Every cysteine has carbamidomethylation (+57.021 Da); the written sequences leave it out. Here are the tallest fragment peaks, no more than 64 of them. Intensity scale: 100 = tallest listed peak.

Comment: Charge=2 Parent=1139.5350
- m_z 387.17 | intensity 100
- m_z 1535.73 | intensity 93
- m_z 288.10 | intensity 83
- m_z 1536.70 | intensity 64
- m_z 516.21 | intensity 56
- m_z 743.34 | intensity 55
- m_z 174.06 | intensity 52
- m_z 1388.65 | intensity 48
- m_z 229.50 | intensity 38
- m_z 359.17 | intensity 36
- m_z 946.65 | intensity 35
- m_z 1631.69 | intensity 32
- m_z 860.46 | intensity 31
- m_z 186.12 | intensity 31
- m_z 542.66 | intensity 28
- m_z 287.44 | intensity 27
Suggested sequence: [+42.0106]-MNVENIFGNEEVNVEEIEK - fairly high, 90%
PTMs: acetylation on the N-terminus | Monoisotopic mass: 2277.0471 Da | Error: +3.7 ppm | Share of listed intensity explained: 65% | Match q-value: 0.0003 | Observed mass: 2277.055 Da | Residues the ladder does not order: N5-I6, G8-K19
Fragment assignments: 1388.65 is y12; 1535.73 is y13; 174.06 is b1; 288.10 is b2; 387.17 is b3; 516.21 is b4; 743.34 is b6; 359.17 is a3

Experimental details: The sample: organism: Plasmodium falciparum; strain: NF54; extract: streptavidin pull-down of biotinylated proteins; method: nanoLC-MS/MS Orbitrap Exploris 480 DDA positive mode. The digestion used trypsin. Spectra were acquired by HCD fragmentation.